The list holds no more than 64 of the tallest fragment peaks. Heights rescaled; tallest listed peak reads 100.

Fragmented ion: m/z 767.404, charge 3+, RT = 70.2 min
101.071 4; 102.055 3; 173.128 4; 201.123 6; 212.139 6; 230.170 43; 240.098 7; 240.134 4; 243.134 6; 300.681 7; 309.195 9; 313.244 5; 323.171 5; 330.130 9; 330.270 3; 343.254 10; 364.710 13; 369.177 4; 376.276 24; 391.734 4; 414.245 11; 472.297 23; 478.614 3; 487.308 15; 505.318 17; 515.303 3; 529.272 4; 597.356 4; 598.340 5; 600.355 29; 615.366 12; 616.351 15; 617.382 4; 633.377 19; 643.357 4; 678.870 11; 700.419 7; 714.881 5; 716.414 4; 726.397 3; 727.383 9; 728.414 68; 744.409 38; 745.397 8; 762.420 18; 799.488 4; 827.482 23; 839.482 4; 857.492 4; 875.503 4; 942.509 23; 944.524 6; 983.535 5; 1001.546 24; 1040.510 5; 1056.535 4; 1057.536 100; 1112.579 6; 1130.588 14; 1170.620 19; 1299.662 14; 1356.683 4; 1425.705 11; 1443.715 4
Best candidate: not identified
Observed mass: 2299.190 Da

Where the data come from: The sample was obtained from Mus musculus. Sample details: strain: C57BL/6J; material: quadriceps muscle; extract: TiO2 phosphopeptide enrichment (acetyl-lysine flow-through); sex: female; mixed groups: young, aged, aged + Corylin, pooled reference. Enzymatic digestion was performed using trypsin. Which instrument? Orbitrap Fusion Lumos.